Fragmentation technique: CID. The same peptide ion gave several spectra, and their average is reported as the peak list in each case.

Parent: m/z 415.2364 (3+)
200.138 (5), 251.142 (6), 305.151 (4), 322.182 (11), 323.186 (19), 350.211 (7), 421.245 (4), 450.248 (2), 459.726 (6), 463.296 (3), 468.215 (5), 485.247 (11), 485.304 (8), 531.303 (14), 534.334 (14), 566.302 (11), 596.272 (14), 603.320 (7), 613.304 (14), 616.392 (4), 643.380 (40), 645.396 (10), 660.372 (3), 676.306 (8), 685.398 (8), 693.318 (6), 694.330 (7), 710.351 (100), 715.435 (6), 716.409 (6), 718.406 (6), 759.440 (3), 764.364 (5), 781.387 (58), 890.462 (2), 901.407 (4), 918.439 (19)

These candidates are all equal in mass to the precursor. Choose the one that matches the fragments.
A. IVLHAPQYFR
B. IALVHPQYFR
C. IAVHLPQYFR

Selected: A, IVLHAPQYFR.

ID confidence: 99%
Explained peaks:
ion	m/z
y5	710.351
y6	781.387
y7	918.439
y4	613.304
b5	534.334
y4-17	596.272
y2	322.182
y3	485.247
VLH internal	350.211
y7(2+)	459.726
LH internal	251.142
y3-17	468.215
y6-17	764.364
VLHA internal	421.245
b4	463.296
b7	759.440